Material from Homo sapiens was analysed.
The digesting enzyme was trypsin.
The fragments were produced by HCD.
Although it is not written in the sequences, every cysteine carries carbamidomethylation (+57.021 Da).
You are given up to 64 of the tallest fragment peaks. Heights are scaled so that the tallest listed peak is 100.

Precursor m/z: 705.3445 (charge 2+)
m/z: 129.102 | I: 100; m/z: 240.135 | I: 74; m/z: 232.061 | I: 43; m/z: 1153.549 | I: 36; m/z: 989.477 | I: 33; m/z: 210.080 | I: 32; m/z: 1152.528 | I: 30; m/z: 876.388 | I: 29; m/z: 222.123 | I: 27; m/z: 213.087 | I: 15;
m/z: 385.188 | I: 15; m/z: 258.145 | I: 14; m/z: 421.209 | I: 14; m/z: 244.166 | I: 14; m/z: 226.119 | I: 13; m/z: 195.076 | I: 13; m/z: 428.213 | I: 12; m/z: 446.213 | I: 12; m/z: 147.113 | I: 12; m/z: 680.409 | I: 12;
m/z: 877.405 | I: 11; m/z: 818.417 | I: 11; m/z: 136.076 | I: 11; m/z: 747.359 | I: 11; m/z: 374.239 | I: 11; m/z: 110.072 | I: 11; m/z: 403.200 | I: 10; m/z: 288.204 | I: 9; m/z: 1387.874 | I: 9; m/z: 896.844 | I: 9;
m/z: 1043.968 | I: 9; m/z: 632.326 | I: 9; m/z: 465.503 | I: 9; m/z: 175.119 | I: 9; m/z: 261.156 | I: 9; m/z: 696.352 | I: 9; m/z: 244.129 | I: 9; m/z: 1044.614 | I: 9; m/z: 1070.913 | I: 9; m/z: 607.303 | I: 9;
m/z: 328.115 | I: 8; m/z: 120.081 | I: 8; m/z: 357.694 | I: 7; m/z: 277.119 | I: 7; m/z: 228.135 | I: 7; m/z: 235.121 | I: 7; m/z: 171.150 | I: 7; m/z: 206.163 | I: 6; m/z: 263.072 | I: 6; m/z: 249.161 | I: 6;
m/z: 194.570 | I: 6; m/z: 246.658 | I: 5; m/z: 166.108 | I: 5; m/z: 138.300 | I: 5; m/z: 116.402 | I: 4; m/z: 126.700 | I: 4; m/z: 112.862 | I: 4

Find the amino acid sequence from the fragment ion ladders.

Neutral precursor mass: 1408.674 Da, from m/z 705.3445 at charge 2+.

y series, reading in from the C-terminus, initial value water plus a proton (19.018):
y1 147.113: +128.095 = K
y2 261.156: +114.043 = N
y3 374.239: +113.083 = L/I
y5 632.326: +258.087 = perhaps E + E
y7 876.388: +244.062 = perhaps D + E (order unknown)
y8 989.477: +113.089 = L/I
y9 1152.528: +163.051 = Y
Last y ion to whole peptide (MH+): 257.15 = perhaps E + K, or R + T (order unknown)

Reading the b ions from the N-terminus, with a proton (1.007) as the start:
b2 258.145: +257.138 = perhaps E + K, or R + T (order unknown)
b3 421.209: +163.064 = Y

These singly charged ions give only part of the sequence: <gap 257.138>YL<gap 244.062><gap 258.087>LNK. Read L as L or I.

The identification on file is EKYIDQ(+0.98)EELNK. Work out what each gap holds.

257.138 Da is EK, whose residues add up to 257.138.
244.062 Da is DQ(+0.98), whose residues add up to 244.070.
258.087 Da is EE, whose residues add up to 258.085.
Whole peptide: calculated 1408.672 Da, measured 1408.674.

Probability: 0.99
Annotated peaks: 147.11 = y1; 261.16 = y2; 374.24 = y3; 632.33 = y5; 876.39 = y7; 989.48 = y8; 1152.53 = y9; 258.15 = b2; 421.21 = b3; 129.10 = y1-H2O; 244.13 = y2-NH3; 240.14 = b2-H2O; 403.20 = b3-H2O; 136.08 = imm. Y